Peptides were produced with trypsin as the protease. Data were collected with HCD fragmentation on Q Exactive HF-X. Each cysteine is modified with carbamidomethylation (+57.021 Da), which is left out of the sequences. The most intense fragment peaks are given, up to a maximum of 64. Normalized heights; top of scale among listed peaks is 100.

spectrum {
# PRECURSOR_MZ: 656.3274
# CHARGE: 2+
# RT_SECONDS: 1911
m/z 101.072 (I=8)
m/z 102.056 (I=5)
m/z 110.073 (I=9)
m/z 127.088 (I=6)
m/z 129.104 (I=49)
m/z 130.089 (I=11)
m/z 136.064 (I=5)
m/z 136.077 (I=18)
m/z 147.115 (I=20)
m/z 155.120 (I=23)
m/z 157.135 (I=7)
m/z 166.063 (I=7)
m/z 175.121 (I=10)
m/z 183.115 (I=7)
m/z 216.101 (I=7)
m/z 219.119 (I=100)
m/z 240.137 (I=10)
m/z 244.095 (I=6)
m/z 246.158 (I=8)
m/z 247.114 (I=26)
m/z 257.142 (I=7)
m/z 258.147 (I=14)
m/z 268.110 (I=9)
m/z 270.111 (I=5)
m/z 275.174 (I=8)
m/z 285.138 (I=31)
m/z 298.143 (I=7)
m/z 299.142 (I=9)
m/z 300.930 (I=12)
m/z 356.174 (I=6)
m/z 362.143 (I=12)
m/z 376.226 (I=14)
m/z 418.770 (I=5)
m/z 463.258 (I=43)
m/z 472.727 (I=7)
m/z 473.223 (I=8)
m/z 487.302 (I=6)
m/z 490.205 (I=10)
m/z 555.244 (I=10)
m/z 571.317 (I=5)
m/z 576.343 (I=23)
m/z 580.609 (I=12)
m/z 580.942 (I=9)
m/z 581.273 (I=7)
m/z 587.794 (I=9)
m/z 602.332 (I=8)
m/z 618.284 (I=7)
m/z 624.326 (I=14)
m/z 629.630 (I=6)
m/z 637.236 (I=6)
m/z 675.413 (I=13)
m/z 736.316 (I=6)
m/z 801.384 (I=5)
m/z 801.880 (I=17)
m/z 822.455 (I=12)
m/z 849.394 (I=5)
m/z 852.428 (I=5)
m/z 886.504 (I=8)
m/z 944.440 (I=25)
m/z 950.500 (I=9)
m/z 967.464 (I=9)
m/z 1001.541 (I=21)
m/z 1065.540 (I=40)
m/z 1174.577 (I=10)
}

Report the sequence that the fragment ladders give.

The 2+ precursor at m/z 656.3274 corresponds to a neutral mass of 1310.640 Da.

y ladder from the C-terminus, baseline water + proton = 19.018:
y1 147.115: +128.097 = K
y2 275.174: +128.059 = Q
y3 376.226: +101.052 = T
y4 463.258: +87.032 = S
y5 576.343: +113.085 = L/I
y6 675.413: +99.070 = V
y7 822.455: +147.042 = M(+15.99)
y8 950.500: +128.045 = Q
y9 1065.540: +115.040 = D
Step from the last y ion to MH+: 246.11 = a gap that fits M(+15.99) + V (order open)

b ladder as read from the N-terminus, with a proton (1.007) as the base:
b2 247.114: +246.107 = a gap that fits M(+15.99) + V (order open)
b3 362.143: +115.029 = D
b4 490.205: +128.062 = Q
b5 637.236: +147.031 = M(+15.99)
b6 736.316: +99.080 = V
b7 849.394: +113.078 = L/I

Sequence with mass gaps: <246.107>DQM[Oxidation]VLSTQK. L = Leu or Ile.

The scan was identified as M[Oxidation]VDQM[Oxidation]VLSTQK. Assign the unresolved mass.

The gap of 246.107 is M[Oxidation]V, calculated 246.104.
The whole peptide comes to 1310.621 Da, against 1310.640 measured.

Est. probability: 99%
Assigned peaks:
  147.12 y1
  275.17 y2
  376.23 y3
  463.26 y4
  576.34 y5
  675.41 y6
  822.46 y7
  950.50 y8
  1065.54 y9
  247.11 b2
  362.14 b3
  490.21 b4
  637.24 b5
  736.32 b6
  849.39 b7
  129.10 y1-18
  130.09 y1-17
  258.15 y2-17
  1001.54 y9-64
  183.12 b2-64
  298.14 b3-64
  219.12 a2
  624.33 p-64(2+)
  216.10 internal DQ-28
  244.10 internal DQ
  101.07 imm(Q)